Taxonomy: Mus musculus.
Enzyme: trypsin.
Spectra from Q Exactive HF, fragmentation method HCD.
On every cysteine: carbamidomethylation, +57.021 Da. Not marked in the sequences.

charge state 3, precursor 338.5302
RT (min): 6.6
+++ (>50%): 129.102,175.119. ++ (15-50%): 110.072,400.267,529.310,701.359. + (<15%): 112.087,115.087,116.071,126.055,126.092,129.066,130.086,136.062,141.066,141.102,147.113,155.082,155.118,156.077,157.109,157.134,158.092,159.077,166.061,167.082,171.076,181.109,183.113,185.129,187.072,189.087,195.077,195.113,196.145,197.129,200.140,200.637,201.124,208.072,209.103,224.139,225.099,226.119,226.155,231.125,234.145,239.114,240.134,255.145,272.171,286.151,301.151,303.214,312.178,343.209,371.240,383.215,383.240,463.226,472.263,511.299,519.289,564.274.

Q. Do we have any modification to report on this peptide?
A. Nope.

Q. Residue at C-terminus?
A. Arginine (R).

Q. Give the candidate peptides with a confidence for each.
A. LAKGDEPKR - high

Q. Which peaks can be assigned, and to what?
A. 112.09 immonium R-NH3 | 157.11 y1-H2O+ | 157.13 a2+ | 158.09 y1-NH3+ | 175.12 y1+ | 185.13 b2+ | 200.64 y3++ | 301.15 int. KGD | 303.21 y2+ | 383.24 y3-NH3+ | 400.27 y3+ | 511.30 y4-H2O+ | 529.31 y4+ | 701.36 y6+